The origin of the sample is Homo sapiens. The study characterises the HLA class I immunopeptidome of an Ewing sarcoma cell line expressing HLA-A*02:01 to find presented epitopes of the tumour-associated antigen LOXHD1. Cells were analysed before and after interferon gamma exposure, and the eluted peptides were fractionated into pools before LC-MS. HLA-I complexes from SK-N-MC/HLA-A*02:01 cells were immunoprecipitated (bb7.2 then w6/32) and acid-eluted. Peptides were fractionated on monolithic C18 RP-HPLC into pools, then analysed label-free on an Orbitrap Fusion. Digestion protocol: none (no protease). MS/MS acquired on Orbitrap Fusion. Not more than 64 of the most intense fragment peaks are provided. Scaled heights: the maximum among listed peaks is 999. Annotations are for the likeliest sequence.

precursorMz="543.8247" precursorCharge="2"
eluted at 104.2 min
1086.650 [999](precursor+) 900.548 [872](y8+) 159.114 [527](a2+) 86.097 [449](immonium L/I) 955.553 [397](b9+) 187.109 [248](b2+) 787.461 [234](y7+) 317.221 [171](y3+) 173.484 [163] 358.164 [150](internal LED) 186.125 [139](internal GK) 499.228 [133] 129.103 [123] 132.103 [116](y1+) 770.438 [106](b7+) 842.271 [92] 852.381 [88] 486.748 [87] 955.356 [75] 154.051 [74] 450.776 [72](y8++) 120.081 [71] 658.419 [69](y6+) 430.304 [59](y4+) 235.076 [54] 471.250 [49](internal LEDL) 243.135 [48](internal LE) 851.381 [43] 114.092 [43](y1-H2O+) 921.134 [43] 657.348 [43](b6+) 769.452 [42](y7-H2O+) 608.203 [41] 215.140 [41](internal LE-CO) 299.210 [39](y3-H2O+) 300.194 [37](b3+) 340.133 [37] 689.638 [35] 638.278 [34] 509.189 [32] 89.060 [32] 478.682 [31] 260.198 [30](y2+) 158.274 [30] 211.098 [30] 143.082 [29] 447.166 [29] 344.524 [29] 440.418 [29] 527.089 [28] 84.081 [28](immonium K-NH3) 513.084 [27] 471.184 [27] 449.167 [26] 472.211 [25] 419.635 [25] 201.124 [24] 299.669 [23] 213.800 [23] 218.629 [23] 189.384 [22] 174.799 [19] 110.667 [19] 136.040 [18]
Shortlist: {"SVLEDLIGKL": "near certain"}
Matched intensity: 74%
Bonds covered: 7 of 9
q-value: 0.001
Neutral mass: 1085.635 Da
Residues the ladder does not order: S1-V2, D5-L6